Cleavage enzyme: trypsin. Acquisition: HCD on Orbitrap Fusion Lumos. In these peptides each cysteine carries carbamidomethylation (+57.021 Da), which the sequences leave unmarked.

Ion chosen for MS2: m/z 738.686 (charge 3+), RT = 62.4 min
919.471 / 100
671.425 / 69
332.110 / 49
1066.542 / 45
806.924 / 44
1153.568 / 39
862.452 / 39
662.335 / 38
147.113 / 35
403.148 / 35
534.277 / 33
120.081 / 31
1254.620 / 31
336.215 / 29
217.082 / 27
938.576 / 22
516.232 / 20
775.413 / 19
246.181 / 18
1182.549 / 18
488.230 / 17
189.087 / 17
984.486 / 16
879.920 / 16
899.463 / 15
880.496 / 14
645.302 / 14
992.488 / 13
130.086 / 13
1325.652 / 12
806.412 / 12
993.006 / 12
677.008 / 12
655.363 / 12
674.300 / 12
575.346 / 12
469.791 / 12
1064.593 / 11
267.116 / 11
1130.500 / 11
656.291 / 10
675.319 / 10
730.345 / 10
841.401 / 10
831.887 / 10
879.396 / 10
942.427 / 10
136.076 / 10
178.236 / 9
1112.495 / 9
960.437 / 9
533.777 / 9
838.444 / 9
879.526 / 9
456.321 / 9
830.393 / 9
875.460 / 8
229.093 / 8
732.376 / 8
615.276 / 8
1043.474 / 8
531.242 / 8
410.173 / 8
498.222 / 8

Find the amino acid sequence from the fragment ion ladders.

The precursor, m/z 738.686 with charge state 3+, has neutral mass 2213.036 Da.

y series, C-terminal residue first, counted from water plus a proton (19.018):
y1 147.113: +128.095 = K
y2 246.181: +99.068 = V
y4 534.277: +288.096 = a mass that would fit C(+57.02) + Q
y5 662.335: +128.058 = Q
y6 775.413: +113.078 = L/I
y7 862.452: +87.039 = S
y8 919.471: +57.019 = G
y9 1066.542: +147.071 = F
y10 1153.568: +87.026 = S
y11 1254.620: +101.052 = T
y12 1325.652: +71.032 = A
Intact peptide (MH+) less the final y ion: 888.39 = a gap, left open

In the b series, reading runs from the N-terminus and begins at a proton (1.007):
b2 217.082: +216.075 = a mass that would fit D + T, or E + S
b3 332.110: +115.028 = D
b4 403.148: +71.038 = A
b5 516.232: +113.084 = L/I
b7 674.300: +158.068 = a mass that would fit A + S, or G + T
b? 960.437: +286.137 = a gap, left open

b 674.300 plus y 1325.652 differs from the neutral mass plus two protons by 215.10 = a mass that would fit N + T, or Q + S

Result: <gap 216.075>DAL<gap 158.068><gap 215.10>ATSFGSLQ<gap 288.096>VK, incomplete where a mass is shown. Read L as L or I.

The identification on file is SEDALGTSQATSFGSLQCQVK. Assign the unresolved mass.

SE accounts for the 216.075 gap (calc. 216.075).
GT accounts for the 158.068 gap (calc. 158.069).
SQ accounts for the 215.10 gap (calc. 215.091).
C[+57.0215]Q accounts for the 288.096 gap (calc. 288.089).
Peptide mass: 2213.027 Da (calculated).

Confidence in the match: 99%
Peak annotations: 120.081 [immonium F] | 130.086 [y(1)-NH3] | 147.113 [y(1)] | 189.087 [a(2)] | 217.082 [b(2)] | 246.181 [y(2)] | 332.110 [b(3)] | 403.148 [b(4)] | 498.222 [b(5)-H2O] | 516.232 [b(5)] | 533.777 [y(9)(2+)] | 534.277 [y(4)] | 645.302 [y(5)-NH3] | 656.291 [b(7)-H2O] | 662.335 [y(5)] | 674.300 [b(7)] | 775.413 [y(6)] | 841.401 [y(16)-NH3(2+)] | 862.452 [y(7)] | 919.471 [y(8)] | 942.427 [b(10)-H2O] | 960.437 [b(10)] | 1043.474 [b(11)-H2O] | 1066.542 [y(9)] | 1130.500 [b(12)-H2O] | 1153.568 [y(10)] | 1254.620 [y(11)] | 1325.652 [y(12)]